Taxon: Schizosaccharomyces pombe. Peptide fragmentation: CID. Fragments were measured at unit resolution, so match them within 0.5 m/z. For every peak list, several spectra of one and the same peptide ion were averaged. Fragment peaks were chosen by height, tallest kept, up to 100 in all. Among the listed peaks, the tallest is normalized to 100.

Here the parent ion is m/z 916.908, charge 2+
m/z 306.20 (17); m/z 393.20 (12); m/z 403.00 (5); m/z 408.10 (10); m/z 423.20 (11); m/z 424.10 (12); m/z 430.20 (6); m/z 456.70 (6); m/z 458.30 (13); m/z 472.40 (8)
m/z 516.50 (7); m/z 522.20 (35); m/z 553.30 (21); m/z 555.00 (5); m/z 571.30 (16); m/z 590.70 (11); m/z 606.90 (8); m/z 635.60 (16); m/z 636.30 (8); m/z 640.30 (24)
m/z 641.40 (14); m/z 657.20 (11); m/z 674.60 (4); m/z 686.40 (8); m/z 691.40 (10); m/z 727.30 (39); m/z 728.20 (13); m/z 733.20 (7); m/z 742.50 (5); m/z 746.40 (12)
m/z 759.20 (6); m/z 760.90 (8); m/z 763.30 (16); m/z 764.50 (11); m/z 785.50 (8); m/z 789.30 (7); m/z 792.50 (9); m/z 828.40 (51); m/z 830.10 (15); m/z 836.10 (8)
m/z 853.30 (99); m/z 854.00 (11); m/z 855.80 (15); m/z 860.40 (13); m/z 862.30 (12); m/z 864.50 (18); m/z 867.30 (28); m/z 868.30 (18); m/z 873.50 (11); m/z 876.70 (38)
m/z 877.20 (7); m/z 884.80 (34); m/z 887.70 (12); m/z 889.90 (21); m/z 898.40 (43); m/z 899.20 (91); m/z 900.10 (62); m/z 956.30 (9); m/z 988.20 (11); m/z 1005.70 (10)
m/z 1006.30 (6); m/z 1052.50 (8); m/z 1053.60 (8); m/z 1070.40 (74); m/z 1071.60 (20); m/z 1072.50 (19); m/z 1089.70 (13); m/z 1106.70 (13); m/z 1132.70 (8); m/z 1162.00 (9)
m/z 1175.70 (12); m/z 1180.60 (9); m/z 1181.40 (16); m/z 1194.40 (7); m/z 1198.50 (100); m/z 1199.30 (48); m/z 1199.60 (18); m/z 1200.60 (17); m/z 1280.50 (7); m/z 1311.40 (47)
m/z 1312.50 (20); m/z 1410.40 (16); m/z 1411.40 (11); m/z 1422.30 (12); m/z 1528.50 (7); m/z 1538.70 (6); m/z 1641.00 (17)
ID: M[Oxidation]FQVIQNQTSSC[Carbamidomethyl]SMR, 99%
Modified residues: oxidation on M1 and carbamidomethylation on C12; Intensity explained: 38%; Protein's organism: Schizosaccharomyces pombe
Ion assignments: 306.20 y2; 393.20 y3; 553.30 y4; 640.30 y5; 727.30 y6; 828.40 y7; 956.30 y8; 1070.40 y9; 1198.50 y10; 1311.40 y11; 1538.70 y13; 423.20 b3; 522.20 b4; 763.30 b6; 1280.50 b11; 1052.50 y9-H2O; 760.90 y13-H2O++; 746.40 b6-NH3; 860.40 b7-NH3; 728.20 y6 iso1; 1071.60 y9 iso1; 1199.30 y10 iso1; 1312.50 y11 iso1